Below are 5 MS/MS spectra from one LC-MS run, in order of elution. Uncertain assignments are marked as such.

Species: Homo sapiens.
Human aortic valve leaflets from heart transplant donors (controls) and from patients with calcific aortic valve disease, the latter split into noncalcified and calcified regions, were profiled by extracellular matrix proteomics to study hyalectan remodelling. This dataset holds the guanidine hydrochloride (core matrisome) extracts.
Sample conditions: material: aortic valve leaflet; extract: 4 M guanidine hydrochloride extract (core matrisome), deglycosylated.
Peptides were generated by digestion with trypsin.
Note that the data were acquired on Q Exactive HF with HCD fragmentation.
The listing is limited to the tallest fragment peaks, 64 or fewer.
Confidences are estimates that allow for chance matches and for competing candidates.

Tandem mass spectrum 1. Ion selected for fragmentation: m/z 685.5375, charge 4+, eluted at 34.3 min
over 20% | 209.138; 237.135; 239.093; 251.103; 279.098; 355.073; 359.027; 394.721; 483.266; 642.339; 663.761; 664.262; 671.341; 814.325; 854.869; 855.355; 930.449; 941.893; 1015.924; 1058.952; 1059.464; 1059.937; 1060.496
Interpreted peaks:
483.266 y5
671.341 y7
854.869 y15^2
930.449 y9
Top candidate: AIDYC[Carbamidomethyl]SFGN[Deamidated]HSC[Carbamidomethyl]QHEC[Carbamidomethyl]VSTPGGPR via the M+2 peak
Chance of being right: 0.35
Alternatives: AIDYC[Carbamidomethyl]SFGNHSC[Carbamidomethyl]QHEC[Carbamidomethyl]VSTPGGPR via the M+3 peak (confidence 0.15); AIDYC[Carbamidomethyl]SFGNHSC[Carbamidomethyl]Q[Deamidated]HEC[Carbamidomethyl]VSTPGGPR via the M+2 peak (confidence 0.10); something else (confidence 0.40)

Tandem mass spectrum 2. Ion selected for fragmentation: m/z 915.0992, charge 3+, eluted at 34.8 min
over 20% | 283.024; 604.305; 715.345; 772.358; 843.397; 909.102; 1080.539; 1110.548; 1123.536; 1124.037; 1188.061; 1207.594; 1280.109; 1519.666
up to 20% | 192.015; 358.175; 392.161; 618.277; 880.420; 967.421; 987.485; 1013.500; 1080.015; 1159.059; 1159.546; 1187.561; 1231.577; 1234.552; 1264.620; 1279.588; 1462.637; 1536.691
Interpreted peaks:
358.175 y7^2
604.305 y13^2
618.277 y6
715.345 y7
772.358 y8
843.397 y9
880.420 y19^2
909.102 prec-H2O^3
967.421 b11-NH3
1013.500 y11
1080.015 y23^2
1110.548 y12
1123.536 y24^2
1124.037 y24^2+i
1159.059 y25^2
1187.561 y26^2
1188.061 y26^2+i
1207.594 y13
1234.552 b14-NH3
1264.620 y14
1279.588 y28^2
1462.637 b16-NH3
1519.666 b17-NH3
1536.691 b17
Top candidate: QGPSGASGERGPP[Oxidation]GPMGPPGLAGPP[Oxidation]GESGR
Chance of being right: 0.35
Alternatives: something else (confidence 0.65)

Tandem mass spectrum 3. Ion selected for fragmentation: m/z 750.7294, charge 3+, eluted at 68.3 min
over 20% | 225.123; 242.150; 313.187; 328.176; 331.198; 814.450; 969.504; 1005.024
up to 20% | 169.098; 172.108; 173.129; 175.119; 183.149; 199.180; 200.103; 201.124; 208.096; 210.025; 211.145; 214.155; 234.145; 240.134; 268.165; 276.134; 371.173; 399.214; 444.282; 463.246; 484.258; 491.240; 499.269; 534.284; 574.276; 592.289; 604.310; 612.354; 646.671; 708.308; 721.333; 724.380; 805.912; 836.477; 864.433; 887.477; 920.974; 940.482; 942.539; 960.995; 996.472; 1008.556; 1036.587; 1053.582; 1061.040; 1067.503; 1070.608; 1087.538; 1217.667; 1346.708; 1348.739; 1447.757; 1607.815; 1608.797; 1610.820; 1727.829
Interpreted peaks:
169.098 int(AP)
172.108 int(QA-CO)
183.149 int(PL-CO)
200.103 int(QA)
211.145 int(PL)
214.155 a2
225.123 b2-NH3
234.145 y2
242.150 b2
276.134 int(FQ)
313.187 b3
331.198 y3
371.173 int(PIC[Carbamidomethyl])
399.214 y7-NH3^2
444.282 y4
484.258 int(PIC[Carbamidomethyl]L)
499.269 int(KPIC[Carbamidomethyl])
604.310 y5
724.380 y12^2
805.912 y13^2
814.450 y7
942.539 y8
1053.582 y9-NH3
1070.608 y9
1217.667 y10
1346.708 y11
1447.757 y12
1610.820 y13
Top candidate: LQAPLN[Deamidated]YTEFQKPIC[Carbamidomethyl]LPSK via the M+2 peak
Chance of being right: 0.80
Alternatives: LQAPLNYTEFQKPIC[Carbamidomethyl]LPSK via the M+3 peak (confidence 0.10)
Protein: Plasma kallikrein (KLKB1, P03952)

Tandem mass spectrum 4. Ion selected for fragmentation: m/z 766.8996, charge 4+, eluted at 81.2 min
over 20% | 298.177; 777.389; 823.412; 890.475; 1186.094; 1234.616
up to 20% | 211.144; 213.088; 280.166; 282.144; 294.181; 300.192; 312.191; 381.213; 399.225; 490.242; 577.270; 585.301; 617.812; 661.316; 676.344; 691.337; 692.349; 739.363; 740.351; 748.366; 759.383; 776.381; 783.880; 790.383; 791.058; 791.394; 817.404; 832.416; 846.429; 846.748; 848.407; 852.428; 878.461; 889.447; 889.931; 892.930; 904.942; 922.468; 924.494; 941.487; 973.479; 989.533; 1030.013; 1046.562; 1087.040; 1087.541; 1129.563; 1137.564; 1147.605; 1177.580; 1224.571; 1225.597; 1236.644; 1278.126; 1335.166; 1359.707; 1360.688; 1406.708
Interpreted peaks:
211.144 int(PL)
280.166 int(VTP-H2O)
282.144 int(SPP)
294.181 int(TPL-H2O)
298.177 int(VTP)
300.192 b3
312.191 int(TPL)
399.225 int(TPLS)
490.242 y3
577.270 y4
676.344 y5
691.337 y12^2
739.363 y13-H2O^2
748.366 y13^2
759.383 y6-H2O
777.389 y6
783.880 y14^2
791.058 y21^3
791.394 y21^3+i
823.412 y22^3
848.407 y15^2
852.428 y23^3
890.475 y7
904.942 y16^2
922.468 y25^3
973.479 y17^2
989.533 y8
1030.013 y18^2
1046.562 y9
1087.040 y19^2
1137.564 y20^2
1147.605 y10
1177.580 y21-NH3^2
1186.094 y21^2
1225.597 y22-H2O^2
1234.616 y22^2
1278.126 y23^2
Top candidate: VVTPLSPPTNLHLEANPDTGVLTVSWER, carrying a sodium ion in place of a proton (+21.982 Da) at an undetermined site
Chance of being right: 0.90
Alternatives: none
Protein: Fibronectin (FN1, P02751)

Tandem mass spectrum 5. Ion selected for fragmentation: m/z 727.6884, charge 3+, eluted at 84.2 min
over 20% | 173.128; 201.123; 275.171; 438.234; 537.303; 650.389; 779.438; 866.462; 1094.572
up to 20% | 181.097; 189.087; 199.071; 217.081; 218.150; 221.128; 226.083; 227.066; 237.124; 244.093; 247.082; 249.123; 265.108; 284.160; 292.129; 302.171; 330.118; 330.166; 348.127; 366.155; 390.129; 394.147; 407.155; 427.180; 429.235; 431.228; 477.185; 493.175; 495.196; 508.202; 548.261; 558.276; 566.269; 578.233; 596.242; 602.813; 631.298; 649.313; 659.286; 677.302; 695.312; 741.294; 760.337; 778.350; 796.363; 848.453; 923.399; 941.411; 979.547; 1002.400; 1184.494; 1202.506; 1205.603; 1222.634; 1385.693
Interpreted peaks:
173.128 a2
189.087 int(SE-CO)
199.071 int(SE-H2O)
201.123 b2
217.081 int(SE)
218.150 y2
221.128 int(TF-CO)
244.093 int(QD)
249.123 int(TF)
275.171 y3
284.160 b3-H2O
292.129 int(YQ)
302.171 b3
330.166 int(ISE)
407.155 int(YQD)
429.235 int(SELV)
431.228 b4-H2O
438.234 y4
508.202 int(TYQD)
537.303 y5
602.813 y11-H2O^2
650.389 y6
848.453 y8-H2O
866.462 y8
979.547 y9
1094.572 y10
1205.603 y11-NH3
1222.634 y11
1385.693 y12
Top candidate: SLTFN[Deamidated]ETYQDISELVYGAK via the M+2 peak
Chance of being right: 0.80
Alternatives: SLTFNETYQDISELVYGAK via the M+3 peak (confidence 0.10)
Protein: Antithrombin-III (SERPINC1, P01008)